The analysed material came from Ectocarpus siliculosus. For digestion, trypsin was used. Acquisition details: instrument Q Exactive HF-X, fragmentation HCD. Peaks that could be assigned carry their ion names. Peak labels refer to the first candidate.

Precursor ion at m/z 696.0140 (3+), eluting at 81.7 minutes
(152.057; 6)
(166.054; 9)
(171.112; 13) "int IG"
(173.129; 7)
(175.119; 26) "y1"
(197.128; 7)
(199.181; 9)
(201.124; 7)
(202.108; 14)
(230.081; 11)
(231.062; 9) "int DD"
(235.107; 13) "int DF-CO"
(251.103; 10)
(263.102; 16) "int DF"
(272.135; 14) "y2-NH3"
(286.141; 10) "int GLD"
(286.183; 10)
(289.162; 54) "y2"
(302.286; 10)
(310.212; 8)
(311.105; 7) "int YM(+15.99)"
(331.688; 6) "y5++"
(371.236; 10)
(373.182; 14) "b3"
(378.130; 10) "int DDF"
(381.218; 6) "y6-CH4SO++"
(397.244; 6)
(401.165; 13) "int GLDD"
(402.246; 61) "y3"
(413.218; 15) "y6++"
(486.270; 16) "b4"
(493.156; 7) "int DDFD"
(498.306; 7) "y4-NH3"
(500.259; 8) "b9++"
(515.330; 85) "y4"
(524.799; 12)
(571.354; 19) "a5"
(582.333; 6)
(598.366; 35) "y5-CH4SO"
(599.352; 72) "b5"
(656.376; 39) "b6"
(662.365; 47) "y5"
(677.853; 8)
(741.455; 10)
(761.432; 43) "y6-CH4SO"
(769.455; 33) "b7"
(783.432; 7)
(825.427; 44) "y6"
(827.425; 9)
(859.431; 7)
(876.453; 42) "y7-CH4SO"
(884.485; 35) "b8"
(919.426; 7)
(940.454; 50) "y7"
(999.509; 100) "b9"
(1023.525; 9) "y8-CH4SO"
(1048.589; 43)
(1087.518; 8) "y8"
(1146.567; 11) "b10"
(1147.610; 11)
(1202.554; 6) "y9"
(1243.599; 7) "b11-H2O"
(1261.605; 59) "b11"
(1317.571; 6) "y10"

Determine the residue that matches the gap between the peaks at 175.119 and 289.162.
With a residue mass of 114.043, asparagine (N) matches the gap of 114.043.

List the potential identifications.
TDRLIGLDDFDYM(+15.99)LLNR (confidence 0.99)

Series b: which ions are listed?
b3, b4, b5, b6, b7, b8, b9, b10 and b11.

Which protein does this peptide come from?
Uncharacterized protein (Esi_0148_0073, D8LFF8), residues 19 to 35.

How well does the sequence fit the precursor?
The theoretical m/z is 696.0140, which gives an error of 0.0 ppm.

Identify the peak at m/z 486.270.
m/z 486.270 is labelled b4, which refers to the first 4 residues (TDRL), charge 1+.